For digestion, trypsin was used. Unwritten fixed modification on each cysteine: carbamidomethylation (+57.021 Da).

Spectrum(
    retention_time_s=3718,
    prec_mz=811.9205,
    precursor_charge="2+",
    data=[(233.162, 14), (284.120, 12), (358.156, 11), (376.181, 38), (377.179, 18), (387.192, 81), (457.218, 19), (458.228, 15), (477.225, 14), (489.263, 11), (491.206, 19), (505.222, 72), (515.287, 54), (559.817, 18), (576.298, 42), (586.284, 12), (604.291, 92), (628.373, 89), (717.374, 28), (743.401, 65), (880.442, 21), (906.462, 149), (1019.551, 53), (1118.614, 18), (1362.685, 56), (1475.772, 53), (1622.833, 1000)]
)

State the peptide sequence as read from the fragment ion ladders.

A neutral mass of 1621.826 Da follows from the precursor at m/z 811.9205 with charge 2+.

The y series goes from the C-terminus, and its starting value is water plus a proton (19.018):
y ion 387.192: +368.174 = a gap that this step does not resolve
y ion 515.287: +128.095 = K
y ion 628.373: +113.086 = L/I
y ion 743.401: +115.028 = D
y ion 906.462: +163.061 = Y
y ion 1019.551: +113.089 = L/I
y ion 1118.614: +99.063 = V
y ion 1362.685: +244.071 = maybe D + E, or M(+15.99) + P; order not shown
y ion 1475.772: +113.087 = L/I
Taking the last y ion from MH+ leaves 147.06 = F

b series | from N-terminus | start H+ (1.007):
b ion 376.181: +375.174 = a gap that this step does not resolve
b ion 505.222: +129.041 = E
b ion 604.291: +99.069 = V
b ion 717.374: +113.083 = L/I
b ion 880.442: +163.068 = Y

From b 376.181, y 1362.685 and the neutral mass: 115.03 = D

These singly charged ions give only part of the sequence: FLDEVLYDLK[368.174 Da]. Each L may be isoleucine.

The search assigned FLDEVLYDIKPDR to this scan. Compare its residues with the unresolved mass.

PDR accounts for the 368.174 gap (calc. 368.181).
Its calculated mass is 1621.835 Da, and the precursor gives 1621.826.

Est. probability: 99%
Fragment matches:
387.192 y3 +PDR
515.287 y4 +K
628.373 y5 +I
743.401 y6 +D
906.462 y7 +Y
1019.551 y8 +L
1118.614 y9 +V
559.817 y9^2+
1362.685 y11 +DE
1475.772 y12 +L
376.181 b3 +FLD
505.222 b4 +E
604.291 b5 +V
717.374 b6 +L
880.442 b7 +Y
586.284 b5-18
233.162 a2
576.298 a5
1622.833 parent
358.156 internal LDE